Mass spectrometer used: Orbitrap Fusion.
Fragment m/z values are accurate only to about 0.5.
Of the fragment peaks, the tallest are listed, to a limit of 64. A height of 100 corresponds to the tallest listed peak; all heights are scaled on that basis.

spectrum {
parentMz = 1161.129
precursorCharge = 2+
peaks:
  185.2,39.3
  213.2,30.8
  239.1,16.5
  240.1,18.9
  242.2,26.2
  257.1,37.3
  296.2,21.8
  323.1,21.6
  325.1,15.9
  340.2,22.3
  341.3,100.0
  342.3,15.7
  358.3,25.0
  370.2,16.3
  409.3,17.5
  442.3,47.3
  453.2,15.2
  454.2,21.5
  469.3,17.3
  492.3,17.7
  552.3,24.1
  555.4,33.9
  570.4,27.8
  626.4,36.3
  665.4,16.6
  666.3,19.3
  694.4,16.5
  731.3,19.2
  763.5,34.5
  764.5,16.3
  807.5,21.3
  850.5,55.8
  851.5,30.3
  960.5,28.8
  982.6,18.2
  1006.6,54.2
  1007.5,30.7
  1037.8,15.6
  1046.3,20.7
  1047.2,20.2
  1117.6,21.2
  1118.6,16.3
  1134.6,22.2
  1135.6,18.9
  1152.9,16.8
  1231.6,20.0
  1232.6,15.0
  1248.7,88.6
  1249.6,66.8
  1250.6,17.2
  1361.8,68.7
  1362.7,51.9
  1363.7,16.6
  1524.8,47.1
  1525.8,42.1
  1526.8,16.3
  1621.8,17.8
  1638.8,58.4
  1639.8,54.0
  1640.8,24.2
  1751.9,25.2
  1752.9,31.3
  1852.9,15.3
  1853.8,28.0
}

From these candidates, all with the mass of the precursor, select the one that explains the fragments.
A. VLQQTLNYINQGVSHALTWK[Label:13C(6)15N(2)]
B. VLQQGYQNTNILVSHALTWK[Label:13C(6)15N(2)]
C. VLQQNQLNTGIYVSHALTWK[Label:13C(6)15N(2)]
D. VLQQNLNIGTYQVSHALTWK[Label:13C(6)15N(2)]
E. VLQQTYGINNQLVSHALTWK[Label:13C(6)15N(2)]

Candidate A, VLQQTLNYINQGVSHALTWK[Label:13C(6)15N(2)]. The counts of b and y ions that match are 18 for A, 9 for B, 9 for C, 9 for D and 11 for E.

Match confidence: confident, 99%
What each peak is: 185.2 is a2, 213.2 is b2, 323.1 is b3-18 or y2-18, 341.3 is y2 or b3, 442.3 is y3, 469.3 is b4, 552.3 is b5-18, 555.4 is y4, 570.4 is b5, 626.4 is y5, 665.4 is b6-18, 666.3 is b6-17, 763.5 is y6, 764.5 is y6 iso1, 850.5 is y7, 851.5 is y7 iso1, 960.5 is b8, 1006.6 is y9, 1007.5 is y9 iso1, 1046.3 is y18-18^2, 1117.6 is y10-17, 1118.6 is y10-17 iso1, 1134.6 is y10, 1135.6 is y10 iso1, 1231.6 is y11-17, 1232.6 is y11-17 iso1, 1248.7 is y11, 1249.6 is y11 iso1, 1361.8 is y12, 1362.7 is y12 iso1, 1524.8 is y13, 1525.8 is y13 iso1, 1621.8 is y14-17, 1638.8 is y14, 1639.8 is y14 iso1, 1751.9 is y15, 1752.9 is y15 iso1